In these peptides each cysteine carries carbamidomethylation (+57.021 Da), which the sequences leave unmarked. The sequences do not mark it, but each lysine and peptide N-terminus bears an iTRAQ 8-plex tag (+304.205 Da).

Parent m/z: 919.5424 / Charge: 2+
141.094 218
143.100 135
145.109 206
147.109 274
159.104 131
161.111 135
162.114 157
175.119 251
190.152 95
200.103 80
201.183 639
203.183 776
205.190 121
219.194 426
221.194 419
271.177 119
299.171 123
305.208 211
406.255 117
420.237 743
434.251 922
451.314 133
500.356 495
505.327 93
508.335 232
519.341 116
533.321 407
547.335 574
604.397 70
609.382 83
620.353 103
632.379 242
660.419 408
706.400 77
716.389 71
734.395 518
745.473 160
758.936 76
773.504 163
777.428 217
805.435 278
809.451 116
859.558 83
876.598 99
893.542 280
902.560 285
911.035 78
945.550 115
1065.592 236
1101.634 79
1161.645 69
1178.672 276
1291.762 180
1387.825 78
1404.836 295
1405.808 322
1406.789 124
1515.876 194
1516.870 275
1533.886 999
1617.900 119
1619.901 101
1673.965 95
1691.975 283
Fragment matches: 451.314 [y1 +K]; 508.335 [y2 +G]; 609.382 [y3 +T]; 893.542 [y5 +RQ]; 1065.592 [y7 +GD]; 1178.672 [y8 +I]; 1291.762 [y9 +I]; 1404.836 [y10 +L]; 434.251 [b1 +E]; 547.335 [b2 +L]; 660.419 [b3 +I]; 773.504 [b4 +I]; 945.550 [b6 +GD]; 1161.645 [y8-NH3]; 1387.825 [y10-NH3]; 406.255 [a1]; 519.341 [a2]; 911.035 [prec-NH3++]; 305.208 [tag ion]
Likeliest peptide: ELIIGDRQTGK
Assignment confidence: confident
Other possibilities: none in contention
Precursor error: -9.8 ppm
Intensity explained: 29%
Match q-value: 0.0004
Observed mass: 1837.070 Da

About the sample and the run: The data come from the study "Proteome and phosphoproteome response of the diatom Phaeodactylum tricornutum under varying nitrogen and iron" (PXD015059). Material from Phaeodactylum tricornutum was analysed. Conditions of this sample: material: cells. Peptides were produced with trypsin as the protease. Run on LTQ Orbitrap Velos.